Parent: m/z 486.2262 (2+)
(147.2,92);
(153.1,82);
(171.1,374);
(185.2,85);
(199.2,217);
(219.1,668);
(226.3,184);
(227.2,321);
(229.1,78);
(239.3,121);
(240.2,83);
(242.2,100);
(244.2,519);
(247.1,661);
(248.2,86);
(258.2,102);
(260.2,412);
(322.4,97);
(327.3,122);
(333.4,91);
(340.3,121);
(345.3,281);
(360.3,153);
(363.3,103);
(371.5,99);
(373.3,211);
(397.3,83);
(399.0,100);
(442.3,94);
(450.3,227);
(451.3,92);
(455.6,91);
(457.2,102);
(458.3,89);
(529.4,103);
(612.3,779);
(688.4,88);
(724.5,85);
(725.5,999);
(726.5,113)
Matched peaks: 153.1 y(1) +K[Label:13C(6)], 612.3 y(5), 725.5 y(6) +L, 363.3 y(6)^2+, 247.1 b(2) +DM, 360.3 b(3) +L, 229.1 b(2)-18, 457.2 b(4)-18, 219.1 a(2), 726.5 y(6) isotope
ID: DMLDENTK[Label:13C(6)] (35%)
Observed mass: 970.438 Da

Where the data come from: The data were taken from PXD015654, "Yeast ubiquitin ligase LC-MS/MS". Sample organism: Saccharomyces cerevisiae. The study screens for substrates of the yeast ubiquitin ligase Hrt3 (F-box subunit of the SCF complex) by combining SILAC quantitative proteomics with Hrt3 overexpression and knockout. Light- and heavy-labelled cultures are mixed, and ubiquitin conjugates or total lysates are separated by SDS-PAGE into gel slices for LC-MS/MS. Conditions of this sample: material: cells; medium: synthetic complete medium (SILAC light/heavy); time: early logarithmic phase. Peptides were generated by digestion with trypsin. The spectra come from LTQ Orbitrap Velos, and fragmentation was by CID. MS2 resolution: low (0.5 m/z tolerance).